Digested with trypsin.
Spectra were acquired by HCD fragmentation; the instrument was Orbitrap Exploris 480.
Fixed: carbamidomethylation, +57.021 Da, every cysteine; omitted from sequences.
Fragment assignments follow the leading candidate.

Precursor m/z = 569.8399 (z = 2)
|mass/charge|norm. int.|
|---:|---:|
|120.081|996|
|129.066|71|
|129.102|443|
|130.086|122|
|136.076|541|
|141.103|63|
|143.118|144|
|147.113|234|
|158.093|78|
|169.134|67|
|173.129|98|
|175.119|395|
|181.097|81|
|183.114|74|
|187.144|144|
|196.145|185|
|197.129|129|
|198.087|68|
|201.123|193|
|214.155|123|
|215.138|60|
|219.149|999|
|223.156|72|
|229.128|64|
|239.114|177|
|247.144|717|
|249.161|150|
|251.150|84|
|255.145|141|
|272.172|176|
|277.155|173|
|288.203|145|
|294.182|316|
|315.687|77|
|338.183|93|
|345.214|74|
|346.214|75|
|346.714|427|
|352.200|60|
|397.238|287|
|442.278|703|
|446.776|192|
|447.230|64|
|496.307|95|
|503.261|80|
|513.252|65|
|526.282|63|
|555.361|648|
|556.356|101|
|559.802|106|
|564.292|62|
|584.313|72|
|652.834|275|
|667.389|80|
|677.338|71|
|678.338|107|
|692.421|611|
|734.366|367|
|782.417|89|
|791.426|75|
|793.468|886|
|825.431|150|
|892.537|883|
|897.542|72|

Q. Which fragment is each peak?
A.
| m/z | ion |
|---|---|
| 219.15 | a(2) |
| 120.08 | F immonium |
| 793.47 | y(7) |
| 892.54 | y(8) |
| 247.14 | b(2) |
| 442.28 | y(4) |
| 555.36 | y(5) |
| 692.42 | y(6) |
| 346.71 | y(6)^2 |
| 175.12 | y(1) |
| 397.24 | y(7)^2 |
| 201.12 | internal VT |
| 446.78 | y(8)^2 |
| 239.11 | internal TH |
| 272.17 | y(2) |
| 255.15 | y(2)-NH3 |
| 173.13 | internal VT-CO |
| 496.31 | y(9)^2 |
| 338.18 | internal VTH |
| 251.15 | internal HI |
| 158.09 | y(1)-NH3 |
| 346.21 | b(3) |
| 183.11 | internal VT-H2O |
| 223.16 | internal HI-CO |
| 352.20 | internal THI |

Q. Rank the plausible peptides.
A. FVVTHIGLPR 0.99